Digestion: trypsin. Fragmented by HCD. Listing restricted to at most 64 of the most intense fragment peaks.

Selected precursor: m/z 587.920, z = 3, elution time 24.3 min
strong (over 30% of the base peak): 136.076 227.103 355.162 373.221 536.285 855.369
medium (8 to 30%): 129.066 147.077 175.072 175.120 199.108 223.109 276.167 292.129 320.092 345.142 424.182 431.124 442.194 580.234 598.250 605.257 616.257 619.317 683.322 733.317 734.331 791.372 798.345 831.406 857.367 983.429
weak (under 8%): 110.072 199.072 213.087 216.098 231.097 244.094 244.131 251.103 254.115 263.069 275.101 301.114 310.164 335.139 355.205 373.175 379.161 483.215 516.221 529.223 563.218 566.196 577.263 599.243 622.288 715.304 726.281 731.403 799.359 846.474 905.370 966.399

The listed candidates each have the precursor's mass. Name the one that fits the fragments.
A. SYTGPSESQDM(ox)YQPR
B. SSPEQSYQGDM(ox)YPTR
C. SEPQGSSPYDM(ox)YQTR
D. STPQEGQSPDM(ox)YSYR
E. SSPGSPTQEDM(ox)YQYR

Candidate B, SSPEQSYQGDM(ox)YPTR.

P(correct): 99%
Ion assignments:
136.076 Imm-Y
147.077 a2
175.072 b2
175.120 y1
199.108 int PT
216.098 int QS
223.109 int SY-CO
227.103 int PE
244.131 a3
251.103 int SY
254.115 b3-H2O
263.069 int DM(ox)
276.167 y2
292.129 int YQ
301.114 int QGD
320.092 int GDM(ox)
345.142 int EQS
355.162 int PEQ
373.221 y3
379.161 int QSY
442.194 int SPEQ
483.215 y8-H2O++
529.223 b5
536.285 y4
598.250 b6-H2O
605.257 int PEQSY
616.257 b6
619.317 y5-CH4SO
683.322 y5
733.317 int PEQSYQ
791.372 y7-CH4SO
798.345 y6
855.369 y7
966.399 y8-NH3
983.429 y8